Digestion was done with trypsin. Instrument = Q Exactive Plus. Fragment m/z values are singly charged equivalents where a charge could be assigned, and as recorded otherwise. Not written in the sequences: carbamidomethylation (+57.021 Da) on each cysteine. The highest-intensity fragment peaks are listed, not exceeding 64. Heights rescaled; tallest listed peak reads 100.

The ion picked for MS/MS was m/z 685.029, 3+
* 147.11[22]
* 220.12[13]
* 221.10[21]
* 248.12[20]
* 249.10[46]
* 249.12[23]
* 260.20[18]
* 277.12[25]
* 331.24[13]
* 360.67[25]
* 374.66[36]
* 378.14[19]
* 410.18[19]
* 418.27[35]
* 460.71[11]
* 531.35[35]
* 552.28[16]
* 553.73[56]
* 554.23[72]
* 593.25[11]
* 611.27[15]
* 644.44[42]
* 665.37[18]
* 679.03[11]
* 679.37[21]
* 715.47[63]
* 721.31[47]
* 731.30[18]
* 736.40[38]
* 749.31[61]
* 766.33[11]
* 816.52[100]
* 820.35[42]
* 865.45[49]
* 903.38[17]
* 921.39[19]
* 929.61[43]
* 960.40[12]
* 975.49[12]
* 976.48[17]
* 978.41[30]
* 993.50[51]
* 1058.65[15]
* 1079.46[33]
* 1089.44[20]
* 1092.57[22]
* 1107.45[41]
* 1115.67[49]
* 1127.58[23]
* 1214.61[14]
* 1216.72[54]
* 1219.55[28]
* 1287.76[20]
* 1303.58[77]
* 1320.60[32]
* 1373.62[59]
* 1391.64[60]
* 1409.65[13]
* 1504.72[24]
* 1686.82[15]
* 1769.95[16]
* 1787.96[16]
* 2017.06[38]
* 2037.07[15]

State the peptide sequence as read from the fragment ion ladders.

The precursor at m/z 685.029 with charge 3+ has a neutral mass of 2052.065 Da.

y ladder as read from the C-terminus, with water plus a proton (19.018) as the base:
y1 147.11: +128.09 = K
y2 260.20: +113.09 = L/I
y3 331.24: +71.04 = A
y4 418.27: +87.03 = S
y5 531.35: +113.08 = L/I
y6 644.44: +113.09 = L/I
y7 715.47: +71.03 = A
y8 816.52: +101.05 = T
y9 929.61: +113.09 = L/I
y10 1058.65: +129.04 = E
y11 1115.67: +57.02 = G
y12 1216.72: +101.05 = T
y13 1287.76: +71.04 = A
y? 1787.96: +500.20 = a gap that this step does not resolve
Mass difference, last y ion to MH+: 265.11 = a gap that could be H + Q

b series | from N-terminus | start H+ (1.007):
b? 766.33: +765.32 = a gap that this step does not resolve
b? 1409.65: +643.32 = a gap that this step does not resolve

Sequence with mass gaps: <gap 265.11><gap 500.20>ATGELTALLSALK. L = Leu or Ile.

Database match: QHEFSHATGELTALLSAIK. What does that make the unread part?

QH accounts for the 265.11 gap (calc. 265.117).
EFSH accounts for the 500.20 gap (calc. 500.202).
The whole peptide comes to 2052.064 Da, against 2052.065 measured.

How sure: 99%
Assignments:
147.11  y1
248.12  b2-H2O
249.10  b2-NH3
249.12  internal EF-CO
260.20  y2
277.12  internal EF
331.24  y3
374.66  b6-H2O++
378.14  b3-NH3
410.18  b7-H2O++
418.27  y4
460.71  b8-H2O++
531.35  y5
553.73  b10-H2O++
554.23  b10-NH3++
611.27  b5-H2O
644.44  y6
679.03  prec-H2O+++
679.37  prec-H2O+++ isotope
715.47  y7
749.31  b6-NH3
766.33  b6
816.52  y8
820.35  b7-NH3
921.39  b8-NH3
929.61  y9
978.41  b9-NH3
1058.65  y10
1107.45  b10-NH3
1115.67  y11
1216.72  y12
1219.55  b11-H2O
1287.76  y13
1320.60  b12-H2O
1391.64  b13-H2O
1409.65  b13
1504.72  b14-H2O
1769.95  y17-H2O
1787.96  y17